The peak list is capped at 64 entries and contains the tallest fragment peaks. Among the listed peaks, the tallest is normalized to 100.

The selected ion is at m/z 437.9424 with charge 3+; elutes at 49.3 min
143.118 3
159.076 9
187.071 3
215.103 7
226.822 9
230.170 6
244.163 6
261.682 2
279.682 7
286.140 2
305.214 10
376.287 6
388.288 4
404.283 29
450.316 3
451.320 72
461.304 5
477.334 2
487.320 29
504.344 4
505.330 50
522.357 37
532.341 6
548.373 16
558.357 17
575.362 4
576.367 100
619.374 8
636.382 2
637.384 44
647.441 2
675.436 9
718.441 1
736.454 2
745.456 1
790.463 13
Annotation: int. DA-CO at 159.076, int. DA at 187.071, int. VD at 215.103, y2++ at 261.682, int. AVD at 286.140, tag ion at 305.214, a1 at 376.287, b1 at 404.283, y1 at 451.320, a2 at 477.334, b2-H2O at 487.320, y2-H2O at 504.344, b2 at 505.330, y2 at 522.357, a3 at 548.373, b3-H2O at 558.357, b3 at 576.367, y3-H2O at 619.374, y3 at 637.384, a4 at 647.441, b4 at 675.436, y4-H2O at 718.441, y4 at 736.454, b5 at 790.463
Proposed peptide: [TMTpro]-VTAVDAK[TMTpro] (almost certain)
Modifications: a TMTpro tag on the N-terminus and a TMTpro tag on K7
Calculated monoisotopic mass: 1310.8055 Da
Share of listed intensity explained: 89%
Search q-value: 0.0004

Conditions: Digestion was done with trypsin. Recorded on Orbitrap Fusion Lumos.